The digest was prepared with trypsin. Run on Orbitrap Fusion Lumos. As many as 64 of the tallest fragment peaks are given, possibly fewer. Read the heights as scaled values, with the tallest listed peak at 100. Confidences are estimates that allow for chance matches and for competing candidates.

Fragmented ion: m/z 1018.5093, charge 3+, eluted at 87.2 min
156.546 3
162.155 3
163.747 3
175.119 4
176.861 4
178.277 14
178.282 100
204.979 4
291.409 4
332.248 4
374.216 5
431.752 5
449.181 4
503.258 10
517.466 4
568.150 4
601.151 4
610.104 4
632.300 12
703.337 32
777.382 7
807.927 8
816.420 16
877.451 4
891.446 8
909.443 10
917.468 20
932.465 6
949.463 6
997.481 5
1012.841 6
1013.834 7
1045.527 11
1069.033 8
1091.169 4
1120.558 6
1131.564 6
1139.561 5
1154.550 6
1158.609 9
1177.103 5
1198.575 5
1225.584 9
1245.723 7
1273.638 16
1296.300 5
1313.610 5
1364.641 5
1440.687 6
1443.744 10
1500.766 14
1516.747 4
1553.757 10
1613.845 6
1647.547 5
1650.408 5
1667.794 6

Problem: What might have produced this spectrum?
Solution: DVIDRYFSGTASQLGGIDLQTIAEEAQR - confident, 99%

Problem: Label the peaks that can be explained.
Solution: 175.119: y1 | 374.216: y3 | 503.258: y4 | 632.300: y5 | 703.337: y6 | 816.420: y7 | 917.468: y8 | 1045.527: y9 | 1158.609: y10 | 1273.638: y11 | 1443.744: y13 | 1500.766: y14 | 1613.845: y15 | 909.443: b7 | 1154.550: b10 | 1225.584: b11 | 1440.687: b13 | 1553.757: b14 | 777.382: b14^2 | 1667.794: b16 | 1069.033: b20^2 | 1012.841: prec-17^3

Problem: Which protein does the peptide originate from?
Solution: Glutamate synthase [NADPH] large chain (gltA, P39812), residues 743 to 770.